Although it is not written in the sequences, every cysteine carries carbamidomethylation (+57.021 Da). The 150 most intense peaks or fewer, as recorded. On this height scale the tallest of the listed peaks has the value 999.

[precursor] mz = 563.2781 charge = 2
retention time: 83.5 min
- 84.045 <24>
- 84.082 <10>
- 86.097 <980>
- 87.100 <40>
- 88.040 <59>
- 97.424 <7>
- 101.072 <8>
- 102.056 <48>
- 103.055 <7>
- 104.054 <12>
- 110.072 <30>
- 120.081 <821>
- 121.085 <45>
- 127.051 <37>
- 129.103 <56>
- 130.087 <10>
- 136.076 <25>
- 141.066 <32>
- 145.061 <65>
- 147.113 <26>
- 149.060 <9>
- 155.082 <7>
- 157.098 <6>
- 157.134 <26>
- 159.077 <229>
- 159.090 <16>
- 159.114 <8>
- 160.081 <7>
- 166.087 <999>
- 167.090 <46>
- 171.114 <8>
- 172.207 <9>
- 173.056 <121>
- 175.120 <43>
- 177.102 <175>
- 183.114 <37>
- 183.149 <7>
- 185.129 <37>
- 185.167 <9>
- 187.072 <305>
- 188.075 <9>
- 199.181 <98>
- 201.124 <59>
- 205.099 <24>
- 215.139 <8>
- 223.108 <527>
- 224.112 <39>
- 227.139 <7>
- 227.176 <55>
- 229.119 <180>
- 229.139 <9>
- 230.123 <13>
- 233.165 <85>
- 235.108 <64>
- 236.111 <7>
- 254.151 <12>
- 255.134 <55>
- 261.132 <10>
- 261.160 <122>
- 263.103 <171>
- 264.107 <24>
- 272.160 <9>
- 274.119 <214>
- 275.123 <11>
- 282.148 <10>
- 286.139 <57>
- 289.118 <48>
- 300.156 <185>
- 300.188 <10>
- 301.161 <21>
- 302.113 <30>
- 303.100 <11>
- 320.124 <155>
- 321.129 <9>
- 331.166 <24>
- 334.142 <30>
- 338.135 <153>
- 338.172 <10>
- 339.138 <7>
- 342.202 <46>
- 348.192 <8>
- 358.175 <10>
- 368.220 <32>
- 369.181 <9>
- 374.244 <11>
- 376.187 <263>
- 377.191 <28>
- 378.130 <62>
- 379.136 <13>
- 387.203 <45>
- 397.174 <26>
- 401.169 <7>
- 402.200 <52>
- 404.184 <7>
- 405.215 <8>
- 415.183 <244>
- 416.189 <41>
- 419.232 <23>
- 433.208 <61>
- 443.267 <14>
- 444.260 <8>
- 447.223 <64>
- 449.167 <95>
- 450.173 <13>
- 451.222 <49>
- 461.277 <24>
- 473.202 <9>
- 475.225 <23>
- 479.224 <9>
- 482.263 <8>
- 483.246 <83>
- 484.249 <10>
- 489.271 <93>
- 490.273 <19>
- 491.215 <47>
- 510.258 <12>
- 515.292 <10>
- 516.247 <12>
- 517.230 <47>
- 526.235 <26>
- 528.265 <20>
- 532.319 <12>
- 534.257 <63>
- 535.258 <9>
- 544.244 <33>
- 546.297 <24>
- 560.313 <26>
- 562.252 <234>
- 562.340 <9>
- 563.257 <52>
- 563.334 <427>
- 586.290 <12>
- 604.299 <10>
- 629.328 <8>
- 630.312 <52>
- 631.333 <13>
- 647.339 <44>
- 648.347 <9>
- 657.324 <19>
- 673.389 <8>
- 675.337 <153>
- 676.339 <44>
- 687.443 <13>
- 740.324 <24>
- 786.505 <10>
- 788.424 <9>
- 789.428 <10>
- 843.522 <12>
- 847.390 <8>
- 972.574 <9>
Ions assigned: 166.087 y1, 223.108 y2, 338.135 y3, 451.222 y4, 187.072 b2, 300.156 b3, 415.183 b4, 675.337 b6, 788.424 b7, 205.099 y2-H2O, 320.124 y3-H2O, 433.208 y4-H2O, 546.297 y5-H2O, 282.148 b3-H2O, 397.174 b4-H2O, 544.244 b5-H2O, 657.324 b6-H2O, 88.040 a1, 159.077 a2, 272.160 a3, 647.339 a6, 145.061 internal-DG-CO, 157.134 internal-AL-CO, 173.056 internal-DG, 185.129 internal-AL, 199.181 internal-LI-CO, 201.124 internal-LD-CO, 227.176 internal-LI, 229.119 internal-LD, 233.165 internal-FL-CO, 235.108 internal-DF-CO, 261.160 internal-FL, 263.103 internal-DF, 286.139 internal-IDG, 342.202 internal-LID, 374.244 internal-FLI, 376.187 internal-LDF, 447.223 internal-ALDF, 489.271 internal-LDFL, 86.097 L/I immonium, 120.081 F immonium, 87.100 L/I immonium 13C, 121.085 F immonium 13C, 160.081 a2 13C, 167.090 y1 13C, 188.075 b2 13C, 224.112 y2 13C, 230.123 internal-LD 13C, 236.111 internal-DF-CO 13C, 264.107 internal-DF 13C, 301.161 b3 13C, 321.129 y3-H2O 13C, 339.138 y3 13C, 377.191 internal-LDF 13C, 416.189 b4 13C, 490.273 internal-LDFL 13C, 648.347 a6 13C, 676.339 b6 13C
Hits:
- DALDFLIDGF (confident, 99%)
Modified residues: none; Bond coverage: 7 of 9; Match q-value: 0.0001; Source protein: Toxin CcdB (GPY51_20180, A0A6L9JP64); Taxon: Photorhabdus laumondii; Precursor neutral mass: 1124.542 Da; Order taken from the database: D1-A2, F5-L6

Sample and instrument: The material is from Photorhabdus laumondii. Digest: trypsin. Spectra from Q Exactive.